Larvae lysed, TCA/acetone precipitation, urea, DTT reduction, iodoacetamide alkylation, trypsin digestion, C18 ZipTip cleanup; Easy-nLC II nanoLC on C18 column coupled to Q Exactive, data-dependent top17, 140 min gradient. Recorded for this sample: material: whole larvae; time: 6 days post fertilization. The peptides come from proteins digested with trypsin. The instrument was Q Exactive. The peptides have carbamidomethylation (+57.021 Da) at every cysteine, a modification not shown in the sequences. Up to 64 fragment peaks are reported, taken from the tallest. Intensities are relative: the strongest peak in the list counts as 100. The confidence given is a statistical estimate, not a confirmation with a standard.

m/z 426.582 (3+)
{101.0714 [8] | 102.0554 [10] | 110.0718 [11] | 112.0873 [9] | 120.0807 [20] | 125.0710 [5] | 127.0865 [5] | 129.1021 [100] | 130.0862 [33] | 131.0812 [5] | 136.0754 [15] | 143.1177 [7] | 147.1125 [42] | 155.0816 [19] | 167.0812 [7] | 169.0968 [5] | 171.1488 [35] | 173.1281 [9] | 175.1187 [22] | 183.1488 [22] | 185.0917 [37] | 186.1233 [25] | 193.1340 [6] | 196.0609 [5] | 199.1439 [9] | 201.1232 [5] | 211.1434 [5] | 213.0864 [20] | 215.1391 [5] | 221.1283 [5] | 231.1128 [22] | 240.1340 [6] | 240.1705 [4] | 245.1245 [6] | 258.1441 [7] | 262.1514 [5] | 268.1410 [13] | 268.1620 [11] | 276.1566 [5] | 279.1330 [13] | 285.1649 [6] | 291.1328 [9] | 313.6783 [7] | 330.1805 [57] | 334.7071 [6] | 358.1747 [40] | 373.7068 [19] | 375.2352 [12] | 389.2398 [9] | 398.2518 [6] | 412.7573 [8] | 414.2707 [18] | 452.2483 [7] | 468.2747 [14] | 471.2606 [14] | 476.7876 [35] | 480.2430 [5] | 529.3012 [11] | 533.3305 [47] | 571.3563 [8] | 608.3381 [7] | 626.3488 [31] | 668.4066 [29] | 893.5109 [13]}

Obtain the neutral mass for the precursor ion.
With 1.00728 as the proton mass, (m/z − 1.00728) × 3 = 1276.724 Da.

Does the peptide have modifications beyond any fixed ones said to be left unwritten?
None.

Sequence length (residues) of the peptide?
A total of 11 residues.

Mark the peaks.
y9++: 533.3305
a2: 185.0917
y8++: 476.7876
y6: 668.4066
y1: 175.1187
b2: 213.0864
y8-NH3++: 468.2747
y3: 375.2352
imm. R-NH3: 112.0873
imm. Q: 101.0714
y7++: 412.7573
y5: 571.3563
y2-NH3: 245.1245
y6++: 334.7071
int. IQR: 398.2518
y2: 262.1514

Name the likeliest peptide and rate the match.
DPIQRPPVISR
Certainty: 99%

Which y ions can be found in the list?
y1, y2, y3, y5, y6, y7, y8 and y9.

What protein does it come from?
Collagen alpha-1(XVIII) chain (col18a1a, A0A8M9QJR2), residues 569 to 579.

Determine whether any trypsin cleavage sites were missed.
Zero.